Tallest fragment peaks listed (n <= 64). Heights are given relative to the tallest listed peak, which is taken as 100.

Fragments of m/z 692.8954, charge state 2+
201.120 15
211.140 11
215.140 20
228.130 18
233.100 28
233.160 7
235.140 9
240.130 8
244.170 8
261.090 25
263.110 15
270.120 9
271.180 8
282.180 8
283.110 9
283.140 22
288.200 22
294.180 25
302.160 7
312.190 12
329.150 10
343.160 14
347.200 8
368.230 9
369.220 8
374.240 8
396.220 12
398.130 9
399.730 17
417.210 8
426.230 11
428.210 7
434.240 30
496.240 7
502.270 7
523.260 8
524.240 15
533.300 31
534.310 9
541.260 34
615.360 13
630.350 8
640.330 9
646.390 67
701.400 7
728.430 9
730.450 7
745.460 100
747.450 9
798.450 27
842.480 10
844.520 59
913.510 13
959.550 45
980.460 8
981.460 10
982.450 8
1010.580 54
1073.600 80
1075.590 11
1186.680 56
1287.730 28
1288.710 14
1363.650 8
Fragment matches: y7 (745.460), y10 (1073.600), y6 (646.390), y8 (844.520), y11 (1186.680), y9 (959.550), b5 (541.260), y5 (533.300), y4 (434.240), y12 (1287.730), b3-H2O (294.180), TL internal (215.140), b5-NH3 (524.240), LND internal (343.160), b3 (312.190), b4 (426.230), b6 (640.330), y7-NH3 (728.430), y3 (347.200), y4-NH3 (417.210), b5-H2O (523.260), NDVV internal (428.210)
Candidate sequences:
1. PTLNDVVIVSATR [0.99]
Mods: none | Monoisotopic mass: 1383.7722 Da | Precursor mass error: +2.9 ppm | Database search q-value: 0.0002 | Protein match: Acetyl-CoA acetyltransferase, mitochondrial (Acat1, P17764) | Residues: 34-46 | Organism: Rattus norvegicus | Observed mass: 1383.776 Da | Order taken from the database: A11-R13

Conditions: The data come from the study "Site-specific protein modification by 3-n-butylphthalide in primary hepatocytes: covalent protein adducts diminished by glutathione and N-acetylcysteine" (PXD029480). Sample: Rattus norvegicus. The study compares the hepatotoxicity of 3-n-butylphthalide and its major metabolites in primary human and rat hepatocytes, and maps covalent protein adducts formed by the reactive metabolite 3-OH-NBP. It also tests whether glutathione or N-acetylcysteine reduces these adducts. The single deposited run appears to be a control sample from rat hepatocytes. Digestion was done with trypsin. Acquired on Q Exactive HF-X.